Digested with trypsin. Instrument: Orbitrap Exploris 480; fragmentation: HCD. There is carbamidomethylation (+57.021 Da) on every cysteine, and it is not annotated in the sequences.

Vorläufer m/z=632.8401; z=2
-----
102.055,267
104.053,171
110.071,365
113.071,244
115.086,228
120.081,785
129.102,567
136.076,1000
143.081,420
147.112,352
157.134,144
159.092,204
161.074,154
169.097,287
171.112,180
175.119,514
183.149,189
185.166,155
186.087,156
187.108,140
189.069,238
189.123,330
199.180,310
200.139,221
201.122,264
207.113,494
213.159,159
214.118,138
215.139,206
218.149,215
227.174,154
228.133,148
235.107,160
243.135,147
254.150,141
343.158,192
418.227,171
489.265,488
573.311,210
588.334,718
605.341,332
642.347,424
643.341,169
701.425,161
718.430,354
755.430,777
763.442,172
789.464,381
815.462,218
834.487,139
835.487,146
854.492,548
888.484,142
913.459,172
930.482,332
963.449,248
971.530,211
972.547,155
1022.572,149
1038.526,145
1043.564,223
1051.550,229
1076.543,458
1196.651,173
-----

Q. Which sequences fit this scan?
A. AAADFALGM(ox)LLR
Match confidence: very high

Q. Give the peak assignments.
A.
175.119 y1
605.341 y5
718.430 y6
789.464 y7
1051.550 y9
143.081 b2
214.118 b3
115.086 a2
104.053 imm(M)
120.081 imm(F)
Probable second peptide in the scan: IKADDVIVIDNLVAAEAK (3+, m/z 633.02): y1 147.112, y2 218.149, y4 418.227, y5 489.265, y6 588.334, b6 642.347, b7 755.430, y8 815.462, b8 854.492, y9 930.482, y10 1043.564, b11 1196.651